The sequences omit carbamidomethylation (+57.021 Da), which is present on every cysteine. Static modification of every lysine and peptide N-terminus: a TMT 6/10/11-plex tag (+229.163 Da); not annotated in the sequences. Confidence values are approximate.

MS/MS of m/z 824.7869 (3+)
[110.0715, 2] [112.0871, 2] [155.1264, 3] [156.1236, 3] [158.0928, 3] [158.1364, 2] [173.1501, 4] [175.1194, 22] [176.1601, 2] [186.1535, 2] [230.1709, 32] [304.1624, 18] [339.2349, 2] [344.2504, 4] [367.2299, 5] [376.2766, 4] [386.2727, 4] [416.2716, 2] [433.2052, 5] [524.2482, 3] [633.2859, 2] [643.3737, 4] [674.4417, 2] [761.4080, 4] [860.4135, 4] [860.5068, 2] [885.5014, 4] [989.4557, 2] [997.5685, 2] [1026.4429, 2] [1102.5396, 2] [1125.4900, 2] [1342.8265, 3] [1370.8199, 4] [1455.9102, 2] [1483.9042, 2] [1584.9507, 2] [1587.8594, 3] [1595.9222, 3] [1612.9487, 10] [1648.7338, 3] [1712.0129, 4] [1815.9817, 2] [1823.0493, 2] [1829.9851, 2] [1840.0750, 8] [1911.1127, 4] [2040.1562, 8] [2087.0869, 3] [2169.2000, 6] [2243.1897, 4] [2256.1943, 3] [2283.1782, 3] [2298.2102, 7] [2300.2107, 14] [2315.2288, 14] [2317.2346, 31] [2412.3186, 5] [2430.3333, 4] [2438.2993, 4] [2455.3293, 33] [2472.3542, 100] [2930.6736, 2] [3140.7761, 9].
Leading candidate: RQEIEQKLEVQAEEER
Confidence: 99%
PTMs: only the fixed ones; Elemental formula: C99[13C]8H180N28[15N]2O36; Cleavages seen: 12 of 15; Protein's organism: Homo sapiens; Precursor neutral mass: 2471.339 Da; Residues whose order the peaks leave open: Q2-E3, I4-E5, Q6-K7
Annotation: immonium R-17 = 112.0871 | y1-17 = 158.0928 | y1 = 175.1194 | whole tag = 230.1709 | y2 = 304.1624 | b1 = 386.2727 | y3 = 433.2052 | y5 = 633.2859 | b3 = 643.3737 | y7 = 860.4135 | b5 = 885.5014 | y8 = 989.4557 | y9 = 1102.5396 | a7 = 1342.8265 | b7 = 1370.8199 | a8 = 1455.9102 | b8 = 1483.9042 | a9 = 1584.9507 | y11 = 1587.8594 | b9-17 = 1595.9222 | b9 = 1612.9487 | b10 = 1712.0129 | b11-17 = 1823.0493 | y13 = 1829.9851 | b11 = 1840.0750 | b12 = 1911.1127 | b13 = 2040.1562 | y15 = 2087.0869 | b14 = 2169.2000 | precursor = 2472.3542

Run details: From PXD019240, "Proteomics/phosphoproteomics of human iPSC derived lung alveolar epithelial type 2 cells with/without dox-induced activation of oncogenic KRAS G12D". Organism: Homo sapiens. Conditions of this sample: strain: iPSC line with NKX2-1 GFP and SFTPC tdTomato reporters; material: iPSC-derived alveolar epithelial type 2 cells; genotype: doxycycline-inducible KRAS G12D in AAVS1; extract: whole proteome; tmt mix: doxycycline vs vehicle. The protease here was trypsin. Spectrometer: Q Exactive HF-X. Fragment m/z values are singly charged equivalents where a charge could be assigned, and as recorded otherwise.